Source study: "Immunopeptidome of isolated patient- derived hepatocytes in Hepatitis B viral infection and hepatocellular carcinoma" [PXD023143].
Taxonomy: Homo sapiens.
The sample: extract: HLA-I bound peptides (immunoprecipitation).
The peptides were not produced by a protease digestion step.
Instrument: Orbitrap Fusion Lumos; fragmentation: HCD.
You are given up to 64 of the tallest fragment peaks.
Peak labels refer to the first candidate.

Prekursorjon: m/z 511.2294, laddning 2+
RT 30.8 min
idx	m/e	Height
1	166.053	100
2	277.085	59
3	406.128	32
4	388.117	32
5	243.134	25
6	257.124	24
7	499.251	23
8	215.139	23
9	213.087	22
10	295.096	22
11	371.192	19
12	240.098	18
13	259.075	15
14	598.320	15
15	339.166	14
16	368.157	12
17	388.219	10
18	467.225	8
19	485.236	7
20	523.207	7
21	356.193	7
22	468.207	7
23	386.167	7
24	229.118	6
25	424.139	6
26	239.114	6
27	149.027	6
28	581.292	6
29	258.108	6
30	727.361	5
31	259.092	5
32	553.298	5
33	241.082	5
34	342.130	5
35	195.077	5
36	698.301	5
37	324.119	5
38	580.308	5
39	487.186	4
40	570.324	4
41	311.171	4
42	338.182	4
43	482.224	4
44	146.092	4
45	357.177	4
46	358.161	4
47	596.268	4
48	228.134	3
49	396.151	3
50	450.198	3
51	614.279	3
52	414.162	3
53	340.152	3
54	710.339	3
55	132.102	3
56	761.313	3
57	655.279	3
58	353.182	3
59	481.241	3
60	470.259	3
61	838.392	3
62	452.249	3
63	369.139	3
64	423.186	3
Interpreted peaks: y1 = 166.053, a2 = 215.139, int QV = 228.134, int VE = 229.118, int EQ-18 = 240.098, int EE-18 = 241.082, b2 = 243.134, int QQ = 257.124, int EQ = 258.108, int EE = 259.092, y2-18 = 277.085, y2 = 295.096, int QVE-18 = 339.166, int VEE-18 = 340.152, b3-18 = 353.182, int QQV = 356.193, int QVE = 357.177, int VEE = 358.161, int EQQ-18 = 368.157, b3 = 371.192, int EQQ = 386.167, y3-18 = 406.128, y3 = 424.139, b4-18 = 481.241, b4-17 = 482.224, int EQQV = 485.236, b4 = 499.251, y4 = 523.207, a5 = 570.324, b5-18 = 580.308, b5-17 = 581.292, b5 = 598.320, b6-17 = 710.339, b6 = 727.361, y6-18 = 761.313, b7-18 = 838.392
Sequence: LEQQVEEM(ox)
Assignment confidence: confident
Modifications: oxidation on M8 | Elemental formula: C41H68N10O18S | Error: +0.9 ppm | Cleavages seen: 6 of 7 | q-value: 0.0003 | Neutral mass: 1020.444 Da | Order not shown by the fragments: L1-E2